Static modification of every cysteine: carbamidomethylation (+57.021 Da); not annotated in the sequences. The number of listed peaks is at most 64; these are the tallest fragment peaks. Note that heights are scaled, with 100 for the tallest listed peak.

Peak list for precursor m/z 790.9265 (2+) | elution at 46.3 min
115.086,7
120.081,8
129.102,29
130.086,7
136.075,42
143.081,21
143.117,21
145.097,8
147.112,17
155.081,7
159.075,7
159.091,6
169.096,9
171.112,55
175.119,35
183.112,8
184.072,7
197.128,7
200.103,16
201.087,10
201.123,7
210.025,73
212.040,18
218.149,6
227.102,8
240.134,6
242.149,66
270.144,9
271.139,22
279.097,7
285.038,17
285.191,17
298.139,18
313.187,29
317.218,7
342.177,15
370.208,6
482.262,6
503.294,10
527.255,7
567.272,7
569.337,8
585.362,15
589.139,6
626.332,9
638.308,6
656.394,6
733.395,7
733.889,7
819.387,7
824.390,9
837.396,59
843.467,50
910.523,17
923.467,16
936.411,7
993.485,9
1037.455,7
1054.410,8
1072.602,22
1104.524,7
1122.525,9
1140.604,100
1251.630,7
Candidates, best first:
#1 AVAAQPAEPTAAWVAK (high, 99%)
Calculated monoisotopic mass: 1579.8358 Da
Precursor mass error: +1.6 ppm
Share of listed intensity explained: 47%
Backbone bonds with an ion: 9 of 15
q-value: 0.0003
Organism: Phaeocystis antarctica
Order not fixed by the main ion series: A1-V2, P6-E8, P9-A12
Peak labels:
* 147.112 = y1 +K
* 218.149 = y2 +A
* 317.218 = y3 +V
* 503.294 = y4 +W
* 843.467 = y8
* 1140.604 = y11 +PAE
* 171.112 = b2 +AV
* 242.149 = b3 +A
* 313.187 = b4 +A
* 129.102 = y1-H2O
* 130.086 = y1-NH3
* 201.123 = y2-NH3
* 1251.630 = y12-NH3
* 143.117 = a2
* 285.191 = a4
* 270.144 = int(PTA)
* 271.139 = int(AAQ)
* 298.139 = int(PAE)
* 370.208 = int(VAAQ)
* 527.255 = int(PTAAW)
* 567.272 = int(PAEPTA)
* 626.332 = int(PTAAWV)
* 159.091 = W immonium

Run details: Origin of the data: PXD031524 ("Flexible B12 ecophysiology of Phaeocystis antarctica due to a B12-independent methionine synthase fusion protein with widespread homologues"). The biological material was derived from Phaeocystis antarctica. The digest was prepared with trypsin. The data come from Q Exactive.